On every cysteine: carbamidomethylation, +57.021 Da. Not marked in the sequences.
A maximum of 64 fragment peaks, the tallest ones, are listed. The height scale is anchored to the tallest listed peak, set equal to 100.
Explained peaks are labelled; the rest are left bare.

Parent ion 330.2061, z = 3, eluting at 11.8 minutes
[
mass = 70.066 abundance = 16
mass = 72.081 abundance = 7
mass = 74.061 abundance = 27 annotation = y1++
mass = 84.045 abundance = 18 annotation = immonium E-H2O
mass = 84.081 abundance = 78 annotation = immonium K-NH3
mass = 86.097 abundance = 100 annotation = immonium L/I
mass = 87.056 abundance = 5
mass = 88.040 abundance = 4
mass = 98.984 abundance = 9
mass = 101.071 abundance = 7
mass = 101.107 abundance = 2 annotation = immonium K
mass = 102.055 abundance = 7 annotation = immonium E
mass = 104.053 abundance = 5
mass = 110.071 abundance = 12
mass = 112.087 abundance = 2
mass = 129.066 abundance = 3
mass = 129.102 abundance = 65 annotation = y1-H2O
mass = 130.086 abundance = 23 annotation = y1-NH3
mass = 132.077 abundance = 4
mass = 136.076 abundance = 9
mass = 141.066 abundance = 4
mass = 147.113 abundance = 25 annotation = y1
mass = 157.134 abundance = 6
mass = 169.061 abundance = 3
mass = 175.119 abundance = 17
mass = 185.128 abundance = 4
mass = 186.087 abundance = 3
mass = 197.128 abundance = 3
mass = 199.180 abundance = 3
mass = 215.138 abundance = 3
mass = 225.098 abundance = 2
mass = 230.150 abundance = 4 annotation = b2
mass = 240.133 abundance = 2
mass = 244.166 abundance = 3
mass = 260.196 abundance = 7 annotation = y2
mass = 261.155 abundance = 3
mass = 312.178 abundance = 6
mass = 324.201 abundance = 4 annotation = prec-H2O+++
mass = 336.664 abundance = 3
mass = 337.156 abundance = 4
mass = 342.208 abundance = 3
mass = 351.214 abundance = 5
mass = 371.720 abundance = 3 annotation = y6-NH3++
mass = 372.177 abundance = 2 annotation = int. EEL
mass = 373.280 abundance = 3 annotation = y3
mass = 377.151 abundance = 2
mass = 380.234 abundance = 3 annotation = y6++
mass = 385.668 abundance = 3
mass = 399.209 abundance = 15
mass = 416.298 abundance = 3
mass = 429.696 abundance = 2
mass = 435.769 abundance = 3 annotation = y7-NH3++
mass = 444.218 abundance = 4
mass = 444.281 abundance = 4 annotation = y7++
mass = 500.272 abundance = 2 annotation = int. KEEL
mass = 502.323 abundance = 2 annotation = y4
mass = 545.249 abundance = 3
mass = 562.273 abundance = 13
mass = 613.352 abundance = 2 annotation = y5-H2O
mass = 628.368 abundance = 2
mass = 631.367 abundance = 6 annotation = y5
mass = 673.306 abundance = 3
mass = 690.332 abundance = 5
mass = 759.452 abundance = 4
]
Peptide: TKKEELLK - 50% / TKKEEIIK - 50%
Observed mass: 987.596 Da

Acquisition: Sample species: Mytilus edulis. Experimental condition: material: digestive gland mitochondria; extract: phosphoprotein enrichment; treatment: hypoxia-reoxygenation (10 min anoxia, 15 min reoxygenation). Protease: trypsin. Instrument of acquisition: Q Exactive.